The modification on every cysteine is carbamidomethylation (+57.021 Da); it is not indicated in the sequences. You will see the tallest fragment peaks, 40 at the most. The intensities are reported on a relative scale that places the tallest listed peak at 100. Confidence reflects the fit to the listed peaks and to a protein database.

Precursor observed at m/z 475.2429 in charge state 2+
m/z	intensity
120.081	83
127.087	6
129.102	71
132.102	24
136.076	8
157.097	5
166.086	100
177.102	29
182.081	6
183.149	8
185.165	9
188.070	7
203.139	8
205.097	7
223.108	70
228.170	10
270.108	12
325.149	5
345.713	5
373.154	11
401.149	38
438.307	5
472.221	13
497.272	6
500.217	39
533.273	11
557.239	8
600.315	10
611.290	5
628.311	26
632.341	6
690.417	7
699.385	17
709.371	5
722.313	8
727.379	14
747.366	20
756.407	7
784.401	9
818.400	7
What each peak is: 166.086 = y1, 223.108 = y2, 722.313 = y7, 228.170 = b2, 497.272 = b5, 628.311 = b6, 727.379 = b7, 784.401 = b8, 205.097 = y2-H2O, 611.290 = b6-NH3, 709.371 = b7-H2O, 600.315 = a6, 699.385 = a7, 756.407 = a8, 129.102 = int(VG-CO), 157.097 = int(VG), 270.108 = int(PDG), 401.149 = int(PDGM), 500.217 = int(PDGMV), 557.239 = int(PDGMVG), 120.081 = Imm-F
Top hit: KVPDGMVGF (99%)
PTMs: none
Calculated monoisotopic mass: 948.4739 Da
Precursor mass error: -2.8 ppm
Intensity explained: 74%
Bonds covered: 5 of 8
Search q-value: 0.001
Source protein: Far upstream element-binding protein 1 (FUBP1, Q96AE4)
Species: Homo sapiens
Order taken from the database: K1-V2, P3-G5

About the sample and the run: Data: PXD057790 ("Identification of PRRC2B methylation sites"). The biological source of the sample is Homo sapiens. The sample: strain: HEK 293T; extract: chymotrypsin digest. The protein sample was treated with chymotrypsin for digestion. Instrument = Q Exactive; fragmentation = HCD.